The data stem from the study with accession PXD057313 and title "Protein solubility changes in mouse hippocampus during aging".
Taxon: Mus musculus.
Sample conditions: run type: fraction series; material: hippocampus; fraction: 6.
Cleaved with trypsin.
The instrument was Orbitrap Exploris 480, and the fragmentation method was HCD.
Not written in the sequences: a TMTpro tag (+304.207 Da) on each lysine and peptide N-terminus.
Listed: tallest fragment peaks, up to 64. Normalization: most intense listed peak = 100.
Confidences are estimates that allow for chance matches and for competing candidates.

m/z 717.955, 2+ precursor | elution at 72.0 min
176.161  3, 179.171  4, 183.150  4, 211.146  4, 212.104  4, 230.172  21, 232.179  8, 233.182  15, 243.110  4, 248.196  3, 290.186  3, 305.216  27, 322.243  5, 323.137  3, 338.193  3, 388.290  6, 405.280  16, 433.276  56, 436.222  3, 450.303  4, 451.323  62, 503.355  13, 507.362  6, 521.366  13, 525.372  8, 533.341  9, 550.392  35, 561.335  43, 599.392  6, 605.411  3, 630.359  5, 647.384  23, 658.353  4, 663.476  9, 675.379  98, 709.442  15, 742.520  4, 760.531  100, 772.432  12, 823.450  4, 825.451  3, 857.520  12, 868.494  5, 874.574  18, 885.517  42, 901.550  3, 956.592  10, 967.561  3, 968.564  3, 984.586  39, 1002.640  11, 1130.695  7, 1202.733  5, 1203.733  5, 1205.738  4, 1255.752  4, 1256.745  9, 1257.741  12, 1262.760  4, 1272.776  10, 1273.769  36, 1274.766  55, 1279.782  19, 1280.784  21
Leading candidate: QQNPLVK, 99%
PTMs: only the fixed ones
Chemical formula: C52[13C]14H113N13[15N]4O17
Share of listed intensity explained: 67%
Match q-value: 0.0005
Protein's organism: Mus musculus
Observed mass: 1433.895 Da
Stretches of unproven order: none
Identified fragments:
y4 760.531
b3 675.379
y1 451.323
b1 433.276
b2 561.335
b5 885.517
b6 984.586
y2 550.392
whole tag 305.216
a3 647.384
y5 874.574
a1 405.280
precursor-NH3(2+) 709.442
b4 772.432
a5 857.520
y6 1002.640
a6 956.592
a2 533.341
y3 663.476
b5-NH3 868.494
internal-NP 212.104
internal-PL 211.146
b3-NH3 658.353
internal-QN 243.110
y4-H2O 742.520
internal-PL-CO 183.150
b6-NH3 13C 968.564
b6-NH3 967.561